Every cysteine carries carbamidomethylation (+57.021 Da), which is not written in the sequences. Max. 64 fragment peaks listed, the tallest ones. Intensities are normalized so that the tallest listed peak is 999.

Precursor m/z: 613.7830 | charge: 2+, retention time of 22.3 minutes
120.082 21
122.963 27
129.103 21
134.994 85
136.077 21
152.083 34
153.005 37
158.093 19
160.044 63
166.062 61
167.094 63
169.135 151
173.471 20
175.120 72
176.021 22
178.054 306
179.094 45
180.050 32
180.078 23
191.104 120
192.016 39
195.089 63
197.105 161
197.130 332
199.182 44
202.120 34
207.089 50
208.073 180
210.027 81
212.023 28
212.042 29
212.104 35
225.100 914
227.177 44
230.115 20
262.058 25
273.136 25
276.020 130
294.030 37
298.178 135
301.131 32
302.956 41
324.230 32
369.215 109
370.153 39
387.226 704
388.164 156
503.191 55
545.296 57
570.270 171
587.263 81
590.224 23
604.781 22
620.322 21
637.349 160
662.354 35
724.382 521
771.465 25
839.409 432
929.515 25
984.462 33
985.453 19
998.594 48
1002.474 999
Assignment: SHYDSPFAFR (high, 99%)
Mods: none; Formula: C57H75N15O16; Intensity explained: 53%; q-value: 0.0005; Protein match: Hydrazine synthase subunit alpha (kuste2861, Q1Q0T2); Location: 613-622; Organism: Kuenenia stuttgartiensis; Order taken from the database: P6-F9
Explained peaks:
1002.474: y8
225.100: b2
724.382: y6
839.409: y7
570.270: y9^2+
197.105: a2
637.349: y5
388.164: b3
175.120: y1
503.191: b4
207.089: b2-H2O
370.153: b3-H2O
984.462: y8-H2O
301.131: HY internal
273.136: HY-CO internal
590.224: b5
604.781: prec-H2O^2+
120.082: F immonium
136.077: Y immonium
620.322: y5-NH3
985.453: y8-NH3
158.093: y1-NH3

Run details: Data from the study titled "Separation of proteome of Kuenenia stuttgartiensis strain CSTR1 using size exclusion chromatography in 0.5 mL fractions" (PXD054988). The sample comes from Candidatus Kuenenia stuttgartensis. Cell extract of the anammox bacterium Kuenenia stuttgartiensis strain CSTR1 was separated by size exclusion chromatography into 0.5 mL fractions. Each fraction and the crude extract were analysed by shotgun proteomics to map protein elution profiles. The sample: run type: fraction series; strain: CSTR1; material: cell extract; extract: size exclusion fraction F17 (0.5 mL); fraction: F17. Cleaved with trypsin. The instrument in this experiment was Orbitrap Fusion; ions were fragmented by HCD.